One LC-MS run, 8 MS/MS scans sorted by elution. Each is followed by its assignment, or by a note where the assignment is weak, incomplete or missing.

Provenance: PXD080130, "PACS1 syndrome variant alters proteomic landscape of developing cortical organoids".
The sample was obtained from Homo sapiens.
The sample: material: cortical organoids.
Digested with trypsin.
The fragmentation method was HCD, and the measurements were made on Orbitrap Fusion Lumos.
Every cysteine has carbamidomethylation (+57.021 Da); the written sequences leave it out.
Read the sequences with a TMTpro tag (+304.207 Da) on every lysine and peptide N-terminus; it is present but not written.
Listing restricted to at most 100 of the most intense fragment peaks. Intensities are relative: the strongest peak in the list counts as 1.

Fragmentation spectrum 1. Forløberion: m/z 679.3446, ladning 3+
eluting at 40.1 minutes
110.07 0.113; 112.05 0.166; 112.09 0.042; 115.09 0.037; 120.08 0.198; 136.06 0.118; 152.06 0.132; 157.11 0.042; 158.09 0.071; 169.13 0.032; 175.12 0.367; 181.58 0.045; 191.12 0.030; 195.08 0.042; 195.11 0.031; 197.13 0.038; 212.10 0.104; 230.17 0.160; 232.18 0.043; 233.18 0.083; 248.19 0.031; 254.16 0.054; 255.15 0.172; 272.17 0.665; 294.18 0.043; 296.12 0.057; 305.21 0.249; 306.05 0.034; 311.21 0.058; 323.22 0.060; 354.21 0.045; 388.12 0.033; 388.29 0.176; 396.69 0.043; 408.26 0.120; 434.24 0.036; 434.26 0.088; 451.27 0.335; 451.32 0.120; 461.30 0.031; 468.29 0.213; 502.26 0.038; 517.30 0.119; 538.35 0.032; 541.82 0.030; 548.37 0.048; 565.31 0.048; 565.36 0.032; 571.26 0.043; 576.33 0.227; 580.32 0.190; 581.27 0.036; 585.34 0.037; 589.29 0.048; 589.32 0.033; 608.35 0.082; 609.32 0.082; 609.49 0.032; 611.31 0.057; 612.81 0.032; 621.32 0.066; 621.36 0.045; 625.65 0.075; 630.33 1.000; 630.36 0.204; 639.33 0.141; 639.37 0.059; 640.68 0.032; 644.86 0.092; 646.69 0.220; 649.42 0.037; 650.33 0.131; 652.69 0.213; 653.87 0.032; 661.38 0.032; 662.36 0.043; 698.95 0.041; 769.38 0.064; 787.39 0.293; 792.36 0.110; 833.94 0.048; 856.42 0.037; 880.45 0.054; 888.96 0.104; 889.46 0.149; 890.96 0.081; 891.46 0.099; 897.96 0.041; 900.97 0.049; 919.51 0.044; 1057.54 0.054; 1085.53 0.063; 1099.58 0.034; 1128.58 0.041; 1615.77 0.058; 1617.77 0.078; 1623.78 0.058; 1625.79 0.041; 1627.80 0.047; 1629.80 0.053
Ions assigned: 112.09: immonium R-NH3 | 157.11: y1-H2O | 158.09: y1-NH3 | 175.12: y1 | 254.16: y2-H2O | 255.15: y2-NH3 | 272.17: y2 | 305.21: cleaved tag | 434.26: b1 | 502.26: y4 | 517.30: b2-H2O | 541.82: b4 2+ | 576.33: b5-H3PO4 2+ | 589.29: y5 | 644.86: y9-H3PO4 2+ | 646.69: prec-H3PO4 3+ | 650.33: b3 | 769.38: y7-H2O | 787.39: y7 | 833.94: b10-H3PO4 2+ | 856.42: y8-H3PO4
Proposed peptides:
* ETDKS(+79.97)PTSTEPR [99%]
Bonds covered: 8 of 11; Organism: Homo sapiens; Residues whose order the peaks leave open: T2-D3, P6-T7, T9-E10

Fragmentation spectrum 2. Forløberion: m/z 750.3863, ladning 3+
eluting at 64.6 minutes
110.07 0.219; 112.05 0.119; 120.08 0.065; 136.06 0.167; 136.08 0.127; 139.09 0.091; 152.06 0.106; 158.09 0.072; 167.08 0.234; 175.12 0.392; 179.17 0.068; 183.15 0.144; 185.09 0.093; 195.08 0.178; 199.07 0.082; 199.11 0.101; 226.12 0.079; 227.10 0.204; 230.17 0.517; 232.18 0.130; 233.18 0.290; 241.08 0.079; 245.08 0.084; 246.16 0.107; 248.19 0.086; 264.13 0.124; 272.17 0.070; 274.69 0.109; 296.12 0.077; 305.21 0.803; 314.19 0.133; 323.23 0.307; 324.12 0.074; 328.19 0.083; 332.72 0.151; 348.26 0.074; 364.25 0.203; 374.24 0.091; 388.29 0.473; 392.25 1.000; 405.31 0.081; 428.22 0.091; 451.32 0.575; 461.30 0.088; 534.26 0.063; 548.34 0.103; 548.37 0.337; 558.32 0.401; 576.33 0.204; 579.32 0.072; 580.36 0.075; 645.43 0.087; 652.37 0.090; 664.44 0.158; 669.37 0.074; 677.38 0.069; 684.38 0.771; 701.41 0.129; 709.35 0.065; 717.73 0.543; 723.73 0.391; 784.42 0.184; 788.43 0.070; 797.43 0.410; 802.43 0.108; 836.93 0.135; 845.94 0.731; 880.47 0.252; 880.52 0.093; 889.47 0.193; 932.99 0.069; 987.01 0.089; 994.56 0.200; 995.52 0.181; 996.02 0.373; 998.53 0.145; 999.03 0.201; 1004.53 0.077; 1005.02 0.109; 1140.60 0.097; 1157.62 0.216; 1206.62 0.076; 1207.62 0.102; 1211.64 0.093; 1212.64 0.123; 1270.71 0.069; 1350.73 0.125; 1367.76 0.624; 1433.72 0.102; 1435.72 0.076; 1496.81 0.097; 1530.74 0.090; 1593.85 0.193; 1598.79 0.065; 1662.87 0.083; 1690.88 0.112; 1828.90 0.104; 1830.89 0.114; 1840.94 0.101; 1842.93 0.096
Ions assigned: 136.08: immonium Y | 158.09: y1-NH3 | 175.12: y1 | 305.21: cleaved tag | 332.72: y3 2+ | 364.25: a1 | 392.25: b1 | 461.30: a2 | 558.32: b3-H3PO4 | 579.32: y7 2+ | 664.44: y3 | 684.38: y9 2+ | 717.73: prec-H3PO4 3+ | 784.42: b5-H3PO4 | 788.43: y11-H2O 2+ | 797.43: y11 2+ | 880.47: y13-H3PO4 2+ | 880.52: y5 | 994.56: y6 | 1140.60: y7-NH3 | 1157.62: y7 | 1270.71: y8 | 1350.73: y9-NH3 | 1367.76: y9 | 1496.81: y10 | 1593.85: y11 | 1662.87: y12-H3PO4
Proposed peptides:
* SPS(+79.97)PEPIYNSEGKR [99%]
Bonds covered: 10 of 13; Organism: Homo sapiens; Residues whose order the peaks leave open: P2-S3, S10-E11, G12-K13

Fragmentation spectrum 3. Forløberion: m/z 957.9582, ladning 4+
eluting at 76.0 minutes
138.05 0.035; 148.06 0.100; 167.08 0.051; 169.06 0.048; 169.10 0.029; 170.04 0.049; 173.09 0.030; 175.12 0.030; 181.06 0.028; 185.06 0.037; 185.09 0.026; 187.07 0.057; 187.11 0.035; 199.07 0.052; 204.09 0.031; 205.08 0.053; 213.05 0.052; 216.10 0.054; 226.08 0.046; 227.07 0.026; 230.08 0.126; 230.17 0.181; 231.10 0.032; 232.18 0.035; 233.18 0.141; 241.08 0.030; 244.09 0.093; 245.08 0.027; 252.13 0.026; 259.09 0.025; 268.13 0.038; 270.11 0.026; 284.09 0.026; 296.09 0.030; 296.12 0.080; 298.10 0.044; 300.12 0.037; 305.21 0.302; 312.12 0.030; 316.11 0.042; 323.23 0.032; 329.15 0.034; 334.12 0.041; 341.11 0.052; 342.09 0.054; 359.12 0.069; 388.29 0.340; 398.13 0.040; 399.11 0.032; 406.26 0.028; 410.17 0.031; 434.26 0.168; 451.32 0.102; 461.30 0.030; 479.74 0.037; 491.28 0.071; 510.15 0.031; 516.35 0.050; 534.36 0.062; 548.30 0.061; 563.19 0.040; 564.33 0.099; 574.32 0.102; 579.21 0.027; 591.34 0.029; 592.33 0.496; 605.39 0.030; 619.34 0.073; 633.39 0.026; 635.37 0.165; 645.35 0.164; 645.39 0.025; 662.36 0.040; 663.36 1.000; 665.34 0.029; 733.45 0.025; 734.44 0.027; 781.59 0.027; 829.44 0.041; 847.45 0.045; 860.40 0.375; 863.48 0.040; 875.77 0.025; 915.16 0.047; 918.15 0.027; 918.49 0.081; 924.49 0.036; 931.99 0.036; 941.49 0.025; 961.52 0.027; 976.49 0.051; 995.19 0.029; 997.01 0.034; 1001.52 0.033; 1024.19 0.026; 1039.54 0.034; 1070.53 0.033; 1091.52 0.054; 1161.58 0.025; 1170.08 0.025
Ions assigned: 148.06: y1 | 187.07: y2-H2O | 205.08: y2 | 305.21: cleaved tag | 316.11: y3-H2O | 329.15: internal EAQ | 334.12: y3 | 341.11: internal DNE-H2O | 359.12: internal DNE | 406.26: a1 | 434.26: b1 | 491.28: b2 | 563.19: y5 | 564.33: a3 | 574.32: b3-H2O | 592.33: b3 | 633.39: internal KAE | 635.37: a4 | 645.35: b4-H2O | 663.36: b4 | 733.45: internal AQKT | 829.44: b6-H2O | 847.45: b6 | 931.99: b13-H3PO4 2+ | 976.49: b7
Proposed peptides:
* EGTAPSENGET(+79.97)KAEEAQKTESVDNEGE [35%]
* EGTAPSENGETKAEEAQKTES(+79.97)VDNEGE [35%]
* EGTAPSENGETKAEEAQKT(+79.97)ESVDNEGE [20%]
Same sequence; the site is what is uncertain.
Organism: Homo sapiens

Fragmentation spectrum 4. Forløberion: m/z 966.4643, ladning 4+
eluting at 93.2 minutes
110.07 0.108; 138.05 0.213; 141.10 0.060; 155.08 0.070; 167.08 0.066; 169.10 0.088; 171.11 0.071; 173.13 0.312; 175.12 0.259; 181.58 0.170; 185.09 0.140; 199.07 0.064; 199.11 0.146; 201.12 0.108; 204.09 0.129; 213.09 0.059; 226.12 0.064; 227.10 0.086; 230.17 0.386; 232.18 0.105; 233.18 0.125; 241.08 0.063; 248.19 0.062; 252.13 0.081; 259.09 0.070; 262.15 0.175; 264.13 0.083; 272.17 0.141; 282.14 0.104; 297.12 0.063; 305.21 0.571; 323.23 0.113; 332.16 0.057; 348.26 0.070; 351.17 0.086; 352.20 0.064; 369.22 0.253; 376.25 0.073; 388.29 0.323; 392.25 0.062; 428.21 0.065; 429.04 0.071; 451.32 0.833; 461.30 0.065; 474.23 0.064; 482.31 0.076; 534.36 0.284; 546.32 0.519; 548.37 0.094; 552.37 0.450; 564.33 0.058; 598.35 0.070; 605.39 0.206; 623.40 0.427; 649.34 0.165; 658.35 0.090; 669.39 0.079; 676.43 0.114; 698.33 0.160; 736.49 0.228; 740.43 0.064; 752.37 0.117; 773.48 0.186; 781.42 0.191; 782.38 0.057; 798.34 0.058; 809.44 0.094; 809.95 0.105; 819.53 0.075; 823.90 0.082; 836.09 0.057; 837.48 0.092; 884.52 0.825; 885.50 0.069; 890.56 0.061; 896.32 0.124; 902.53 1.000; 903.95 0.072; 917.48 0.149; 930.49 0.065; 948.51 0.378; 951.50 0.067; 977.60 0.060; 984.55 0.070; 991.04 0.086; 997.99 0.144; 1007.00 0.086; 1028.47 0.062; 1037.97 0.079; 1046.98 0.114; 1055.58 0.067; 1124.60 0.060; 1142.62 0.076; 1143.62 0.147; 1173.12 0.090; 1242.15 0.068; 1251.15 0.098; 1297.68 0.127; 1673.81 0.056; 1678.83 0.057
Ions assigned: 305.21: cleaved tag | 332.16: internal AM(+15.99)L | 392.25: b1 | 428.21: internal PTTQ | 451.32: y1 | 534.36: y2-H2O | 546.32: b3-H3PO4 | 552.37: y2 | 605.39: y3-H2O | 623.40: y3 | 698.33: b11-H3PO4 2+ | 736.49: y4 | 782.38: b13-H3PO4 2+ | 819.53: y5-CH4SO | 890.56: y6-CH4SO | 930.49: b7-H3PO4 | 977.60: y7-CH4SO | 1028.47: b7 | 1143.62: b9-H3PO4
Proposed peptides:
* SAT(+79.97)PATDGRAT(+79.97)PATEESTVPTTQSSAM(+15.99)LATK [60%]
* SATPAT(+79.97)DGRAT(+79.97)PATEESTVPTTQSSAM(+15.99)LATK [25%]
* something unlisted [15%]
Same sequence; the site is what is uncertain.
Organism: Homo sapiens

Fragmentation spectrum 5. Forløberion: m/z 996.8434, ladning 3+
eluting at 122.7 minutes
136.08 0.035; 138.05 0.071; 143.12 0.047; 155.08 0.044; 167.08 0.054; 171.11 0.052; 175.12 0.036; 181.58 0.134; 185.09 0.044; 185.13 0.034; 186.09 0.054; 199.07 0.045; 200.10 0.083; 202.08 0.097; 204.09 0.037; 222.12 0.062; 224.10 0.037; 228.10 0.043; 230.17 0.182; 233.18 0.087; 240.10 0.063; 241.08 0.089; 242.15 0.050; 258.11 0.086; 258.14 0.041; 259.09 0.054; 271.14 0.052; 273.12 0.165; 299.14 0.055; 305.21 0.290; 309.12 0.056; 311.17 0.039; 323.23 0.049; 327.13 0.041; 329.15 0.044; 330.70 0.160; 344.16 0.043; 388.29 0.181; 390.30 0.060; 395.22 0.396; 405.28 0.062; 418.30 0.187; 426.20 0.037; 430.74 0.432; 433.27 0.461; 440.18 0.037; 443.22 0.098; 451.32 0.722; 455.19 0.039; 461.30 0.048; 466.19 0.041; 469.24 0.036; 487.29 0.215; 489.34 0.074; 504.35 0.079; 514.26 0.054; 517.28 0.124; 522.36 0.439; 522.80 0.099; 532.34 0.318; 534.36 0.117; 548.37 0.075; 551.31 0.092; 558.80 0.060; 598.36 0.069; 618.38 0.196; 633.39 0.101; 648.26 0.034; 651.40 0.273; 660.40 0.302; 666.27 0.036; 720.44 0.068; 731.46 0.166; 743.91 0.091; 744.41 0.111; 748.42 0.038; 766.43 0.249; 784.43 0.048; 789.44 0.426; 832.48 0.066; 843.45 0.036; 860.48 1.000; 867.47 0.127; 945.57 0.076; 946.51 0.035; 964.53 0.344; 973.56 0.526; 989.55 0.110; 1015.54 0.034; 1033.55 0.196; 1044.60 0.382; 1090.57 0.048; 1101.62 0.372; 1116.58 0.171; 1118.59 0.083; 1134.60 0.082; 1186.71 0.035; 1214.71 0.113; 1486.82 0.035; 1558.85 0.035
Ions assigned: 143.12: internal GI-CO | 171.11: internal GI | 185.13: internal AI | 186.09: internal NA | 200.10: internal AQ | 202.08: internal SN | 240.10: internal QE-H2O | 242.15: internal IAG | 258.11: internal QE | 258.14: internal GIS | 271.14: internal AAQ | 273.12: internal SNA | 305.21: cleaved tag | 329.15: internal QEA | 344.16: internal SNAA | 405.28: a1 | 433.27: b1 | 451.32: y1 | 504.35: a2 | 517.28: y7-H3PO4 2+ | 522.36: y2 | 532.34: b2 | 633.39: y3-H2O | 651.40: y3 | 660.40: b3 | 748.42: y4-H2O | 766.43: y4 | 789.44: b4 | 832.48: a5 | 843.45: b5-NH3 | 860.48: b5 | 867.47: y5 | 945.57: a6 | 946.51: y6-H2O | 964.53: y6 | 973.56: b6 | 1033.55: y7-H3PO4 | 1044.60: b7 | 1101.62: b8 | 1134.60: y8-H3PO4 | 1186.71: a9 | 1214.71: b9 | 1486.82: b12
Proposed peptides:
* QVQEAIAGISNAAQATS(+79.97)PTDEAK [99%]
Bonds covered: 16 of 22; Organism: Homo sapiens; Residues whose order the peaks leave open: S10-A12, A13-S17

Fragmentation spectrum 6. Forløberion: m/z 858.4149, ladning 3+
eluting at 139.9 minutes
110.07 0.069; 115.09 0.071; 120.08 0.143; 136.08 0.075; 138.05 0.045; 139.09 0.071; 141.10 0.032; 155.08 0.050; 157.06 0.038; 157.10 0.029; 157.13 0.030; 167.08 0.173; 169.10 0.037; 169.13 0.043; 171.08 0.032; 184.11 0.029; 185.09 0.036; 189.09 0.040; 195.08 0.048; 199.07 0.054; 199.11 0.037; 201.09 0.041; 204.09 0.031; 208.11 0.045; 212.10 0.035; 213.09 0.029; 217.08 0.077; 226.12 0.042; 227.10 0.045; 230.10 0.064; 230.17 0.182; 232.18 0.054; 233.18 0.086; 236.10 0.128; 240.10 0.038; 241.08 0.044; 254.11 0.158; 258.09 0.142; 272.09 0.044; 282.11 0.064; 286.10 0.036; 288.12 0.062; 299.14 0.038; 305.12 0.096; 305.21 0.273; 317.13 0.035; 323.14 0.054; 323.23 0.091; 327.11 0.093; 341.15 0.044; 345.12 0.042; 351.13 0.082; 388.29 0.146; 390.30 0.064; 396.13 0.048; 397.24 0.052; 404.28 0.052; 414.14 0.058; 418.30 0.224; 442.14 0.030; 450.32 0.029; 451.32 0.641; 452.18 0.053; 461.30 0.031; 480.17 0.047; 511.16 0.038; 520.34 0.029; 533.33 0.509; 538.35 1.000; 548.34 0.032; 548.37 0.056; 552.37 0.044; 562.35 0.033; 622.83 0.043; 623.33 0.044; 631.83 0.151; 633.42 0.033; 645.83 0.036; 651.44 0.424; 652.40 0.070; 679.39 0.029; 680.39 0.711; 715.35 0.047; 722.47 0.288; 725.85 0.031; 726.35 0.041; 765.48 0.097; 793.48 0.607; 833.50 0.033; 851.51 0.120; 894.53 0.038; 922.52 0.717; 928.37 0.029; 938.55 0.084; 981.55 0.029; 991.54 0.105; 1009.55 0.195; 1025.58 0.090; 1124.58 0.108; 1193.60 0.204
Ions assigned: 120.08: immonium F | 189.09: internal ES-CO | 199.07: internal ES-H2O | 201.09: internal EA | 217.08: internal ES | 230.10: internal PC-CO | 258.09: internal PC | 288.12: internal SEA | 305.21: cleaved tag | 327.11: internal PCS-H2O | 345.12: internal PCS | 390.30: a1 | 418.30: b1 | 451.32: y1 | 520.34: y2-H2O | 533.33: b2 | 538.35: y2 | 633.42: y3-H2O | 651.44: y3 | 652.40: a3 | 680.39: b3 | 722.47: y4 | 765.48: a4 | 793.48: b4 | 833.50: y5-H2O | 851.51: y5 | 894.53: a5 | 922.52: b5 | 938.55: y6 | 981.55: a6 | 991.54: b6-H2O | 1009.55: b6 | 1025.58: y7 | 1124.58: b7 | 1193.60: b8-H3PO4
Proposed peptides:
* LDFIESDS(+79.97)PCSSEALSK [99%]
Bonds covered: 14 of 16; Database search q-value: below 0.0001; Organism: Homo sapiens; Residues whose order the peaks leave open: S8-C10

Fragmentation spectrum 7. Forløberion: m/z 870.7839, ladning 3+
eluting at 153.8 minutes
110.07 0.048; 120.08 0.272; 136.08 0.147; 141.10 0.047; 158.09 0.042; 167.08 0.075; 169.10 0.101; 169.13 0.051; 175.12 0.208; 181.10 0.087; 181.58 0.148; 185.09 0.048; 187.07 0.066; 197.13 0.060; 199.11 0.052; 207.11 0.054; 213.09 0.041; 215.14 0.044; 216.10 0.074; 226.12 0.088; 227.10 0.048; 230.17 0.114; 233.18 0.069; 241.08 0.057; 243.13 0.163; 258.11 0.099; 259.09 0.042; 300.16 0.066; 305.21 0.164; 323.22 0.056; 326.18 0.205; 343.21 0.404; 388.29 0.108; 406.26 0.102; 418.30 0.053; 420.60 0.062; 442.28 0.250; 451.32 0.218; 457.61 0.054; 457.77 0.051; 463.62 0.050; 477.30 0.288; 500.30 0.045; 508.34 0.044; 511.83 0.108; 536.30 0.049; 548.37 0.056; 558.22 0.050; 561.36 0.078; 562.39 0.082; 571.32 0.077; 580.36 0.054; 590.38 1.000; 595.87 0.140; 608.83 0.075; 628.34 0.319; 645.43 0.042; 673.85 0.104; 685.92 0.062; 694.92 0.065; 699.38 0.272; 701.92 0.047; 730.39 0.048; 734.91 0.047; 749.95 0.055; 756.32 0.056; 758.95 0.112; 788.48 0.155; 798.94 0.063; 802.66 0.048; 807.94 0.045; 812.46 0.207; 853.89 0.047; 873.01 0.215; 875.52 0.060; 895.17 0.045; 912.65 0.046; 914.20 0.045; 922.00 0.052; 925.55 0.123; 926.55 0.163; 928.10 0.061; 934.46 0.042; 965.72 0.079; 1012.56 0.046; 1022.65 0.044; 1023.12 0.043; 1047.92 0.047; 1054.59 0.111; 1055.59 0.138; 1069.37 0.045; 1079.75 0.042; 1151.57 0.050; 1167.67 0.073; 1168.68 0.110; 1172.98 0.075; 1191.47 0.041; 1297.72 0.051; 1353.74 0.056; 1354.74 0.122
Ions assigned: 158.09: y1-NH3 | 175.12: y1 | 216.10: internal SAG | 258.11: internal AGE | 300.16: internal GEL | 305.21: cleaved tag | 326.18: y3-NH3 | 343.21: y3 | 406.26: b1 | 442.28: y4 | 477.30: b2 | 562.39: a3 | 571.32: y5 | 590.38: b3 | 628.34: y6 | 699.38: y7 | 788.48: b5 | 812.46: y8 | 875.52: b6 | 925.55: y9 | 1054.59: y10 | 1055.59: y10 M+1 | 1167.67: y11 | 1353.74: y13
Proposed peptides:
* TALPTSGS(+79.97)SAGELELLAGEVPAR [40%]
* TALPTS(+79.97)GSSAGELELLAGEVPAR [30%]
* TALPTSGSS(+79.97)AGELELLAGEVPAR [25%]
Same sequence; the site is what is uncertain.
Organism: Homo sapiens

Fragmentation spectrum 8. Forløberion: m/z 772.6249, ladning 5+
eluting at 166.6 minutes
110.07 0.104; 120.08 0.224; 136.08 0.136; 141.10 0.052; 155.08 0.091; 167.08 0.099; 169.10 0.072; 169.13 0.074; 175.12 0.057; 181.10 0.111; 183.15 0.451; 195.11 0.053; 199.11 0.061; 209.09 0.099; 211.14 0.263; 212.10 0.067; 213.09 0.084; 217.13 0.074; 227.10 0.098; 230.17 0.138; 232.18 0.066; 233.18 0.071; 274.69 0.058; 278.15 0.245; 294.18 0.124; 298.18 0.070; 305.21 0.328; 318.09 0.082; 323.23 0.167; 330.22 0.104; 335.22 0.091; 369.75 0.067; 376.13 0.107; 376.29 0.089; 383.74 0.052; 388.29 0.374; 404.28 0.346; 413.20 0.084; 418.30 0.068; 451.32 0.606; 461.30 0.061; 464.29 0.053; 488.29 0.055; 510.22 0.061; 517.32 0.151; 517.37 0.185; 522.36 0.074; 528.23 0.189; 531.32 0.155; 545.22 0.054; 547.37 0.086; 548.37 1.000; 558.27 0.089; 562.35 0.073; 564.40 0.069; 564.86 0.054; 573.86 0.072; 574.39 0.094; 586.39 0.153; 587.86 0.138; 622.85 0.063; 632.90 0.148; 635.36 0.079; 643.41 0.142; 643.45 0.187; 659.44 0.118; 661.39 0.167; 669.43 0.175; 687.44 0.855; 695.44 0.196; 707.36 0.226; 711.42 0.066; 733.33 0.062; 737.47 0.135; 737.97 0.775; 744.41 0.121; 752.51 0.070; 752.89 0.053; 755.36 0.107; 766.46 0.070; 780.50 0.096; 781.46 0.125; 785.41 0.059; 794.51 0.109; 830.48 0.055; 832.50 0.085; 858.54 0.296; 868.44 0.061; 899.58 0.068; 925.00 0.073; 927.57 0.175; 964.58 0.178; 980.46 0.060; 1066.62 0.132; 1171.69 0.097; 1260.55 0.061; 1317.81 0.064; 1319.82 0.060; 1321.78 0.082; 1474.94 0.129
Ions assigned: 110.07: immonium H | 120.08: immonium F | 181.10: internal TP-H2O | 183.15: internal PI-CO | 195.11: internal PP | 199.11: internal TP | 211.14: internal PI | 274.69: y2 2+ | 298.18: internal PIS | 305.21: cleaved tag | 318.09: internal SDD | 376.13: internal PPT(+79.97) | 376.29: a1 | 404.28: b1 | 413.20: internal PISD | 451.32: y1 | 517.37: b2 | 528.23: internal PISDD | 548.37: y2 | 586.39: b3-H3PO4 | 632.90: y5 2+ | 643.45: internal PIK | 687.44: b4-H3PO4 | 695.44: y3 | 711.42: y14 3+ | 733.33: internal PPT(+79.97)PIF | 737.97: y7 2+ | 780.50: internal PIKH | 781.46: y16 3+ | 785.41: b4 | 794.51: y8 2+ | 830.48: y17 3+ | 832.50: y4 | 858.54: y10 2+ | 927.57: internal PIKHF | 1066.62: y14 2+ | 1171.69: y16 2+ | 1474.94: y7
Proposed peptides:
* VIS(+79.97)TPPT(+79.97)PIFPISDDVGAIPIKHFPK [60%]
* VIST(+79.97)PPT(+79.97)PIFPISDDVGAIPIKHFPK [40%]
Same sequence; the site is what is uncertain.
Organism: Homo sapiens